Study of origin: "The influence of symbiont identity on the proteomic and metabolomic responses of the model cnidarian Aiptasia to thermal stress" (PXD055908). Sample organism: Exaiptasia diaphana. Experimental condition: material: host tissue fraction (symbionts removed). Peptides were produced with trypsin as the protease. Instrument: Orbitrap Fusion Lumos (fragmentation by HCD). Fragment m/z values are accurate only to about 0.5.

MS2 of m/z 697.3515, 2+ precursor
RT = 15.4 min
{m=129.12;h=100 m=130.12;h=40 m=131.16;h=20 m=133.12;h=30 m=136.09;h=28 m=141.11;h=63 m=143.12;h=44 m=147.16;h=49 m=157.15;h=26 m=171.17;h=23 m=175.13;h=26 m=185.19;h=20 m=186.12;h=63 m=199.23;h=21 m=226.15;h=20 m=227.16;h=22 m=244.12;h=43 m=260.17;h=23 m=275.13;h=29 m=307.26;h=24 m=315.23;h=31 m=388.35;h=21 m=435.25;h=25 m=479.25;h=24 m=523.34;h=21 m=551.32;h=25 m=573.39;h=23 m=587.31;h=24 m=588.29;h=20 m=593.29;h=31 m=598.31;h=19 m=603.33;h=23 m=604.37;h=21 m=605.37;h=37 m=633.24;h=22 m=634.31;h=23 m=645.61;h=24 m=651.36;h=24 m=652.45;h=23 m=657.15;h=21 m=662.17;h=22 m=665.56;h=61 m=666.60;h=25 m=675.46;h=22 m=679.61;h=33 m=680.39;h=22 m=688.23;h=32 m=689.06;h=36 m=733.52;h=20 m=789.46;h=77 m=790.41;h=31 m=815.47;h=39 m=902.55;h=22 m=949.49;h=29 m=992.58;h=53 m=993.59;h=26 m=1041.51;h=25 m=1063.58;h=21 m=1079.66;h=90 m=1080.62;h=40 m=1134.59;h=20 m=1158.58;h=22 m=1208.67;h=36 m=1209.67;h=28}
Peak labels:
y1 +K	147.16
y2 +I	260.17
y3 +Q	388.35
y4 +Y	551.32
y5 +T	652.45
y8 +PEN	992.58
y9 +S	1079.66
y10 +E	1208.67
b1 +[Carbamidomethyl]-K	186.12
b2 +E	315.23
b9	1134.59
y1-H2O	129.12
parent-H2O^2+	688.23
immonium Y	136.09
y8 isotope	993.59
y9 isotope	1080.62
y10 isotope	1209.67
Ranked matches:
- [Carbamidomethyl]-KESPENTYQIK, 80%
- K[Carbamidomethyl]ESPENTYQIK, 10%
Species: Exaiptasia diaphana
Precursor neutral mass: 1392.688 Da